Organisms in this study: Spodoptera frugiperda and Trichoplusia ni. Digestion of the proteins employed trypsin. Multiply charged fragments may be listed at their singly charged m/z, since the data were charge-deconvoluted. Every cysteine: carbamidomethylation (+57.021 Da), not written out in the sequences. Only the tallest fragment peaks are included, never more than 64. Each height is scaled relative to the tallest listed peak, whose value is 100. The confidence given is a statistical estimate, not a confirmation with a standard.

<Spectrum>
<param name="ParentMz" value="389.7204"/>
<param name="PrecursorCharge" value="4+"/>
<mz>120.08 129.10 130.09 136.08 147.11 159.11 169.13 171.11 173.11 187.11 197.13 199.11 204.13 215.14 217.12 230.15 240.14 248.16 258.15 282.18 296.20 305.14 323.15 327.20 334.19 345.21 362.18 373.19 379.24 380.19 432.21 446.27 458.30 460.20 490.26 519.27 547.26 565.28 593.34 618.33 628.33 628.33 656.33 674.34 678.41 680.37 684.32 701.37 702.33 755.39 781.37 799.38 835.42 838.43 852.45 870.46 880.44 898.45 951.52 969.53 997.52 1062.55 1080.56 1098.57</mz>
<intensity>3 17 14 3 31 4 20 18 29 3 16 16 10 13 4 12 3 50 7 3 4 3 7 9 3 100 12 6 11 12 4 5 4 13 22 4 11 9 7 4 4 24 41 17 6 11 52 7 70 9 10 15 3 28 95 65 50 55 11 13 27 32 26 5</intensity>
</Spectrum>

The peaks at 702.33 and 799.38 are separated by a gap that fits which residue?
Observed difference: 97.05. Matching residue: proline (P). Residue mass: 97.05.

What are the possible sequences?
1. EIHGQHPVVTLPTK (confidence 0.99)

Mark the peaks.
147.11 -> y1, 248.16 -> y2, 345.21 -> y3, 173.11 -> y3++, 458.30 -> y4, 380.19 -> b3, 565.28 -> b5, 702.33 -> b6, 799.38 -> b7, 898.45 -> b8, 997.52 -> b9, 1098.57 -> b10, 129.10 -> y1-H2O, 130.09 -> y1-NH3, 230.15 -> y2-H2O, 327.20 -> y3-H2O, 362.18 -> b3-H2O, 547.26 -> b5-H2O, 684.32 -> b6-H2O, 781.37 -> b7-H2O, 880.44 -> b8-H2O, 490.26 -> b9-H2O++, 1080.56 -> b10-H2O, 215.14 -> a2, 674.34 -> a6, 870.46 -> a8, 969.53 -> a9, 169.13 -> internal PV-CO, 171.11 -> internal PT-CO, 197.13 -> internal PV, 199.11 -> internal PT, 296.20 -> internal PVV, 323.15 -> internal HGQ, 334.19 -> internal HPV, 460.20 -> internal HGQH

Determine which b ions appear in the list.
b3, b5, b6, b7, b8, b9 and b10.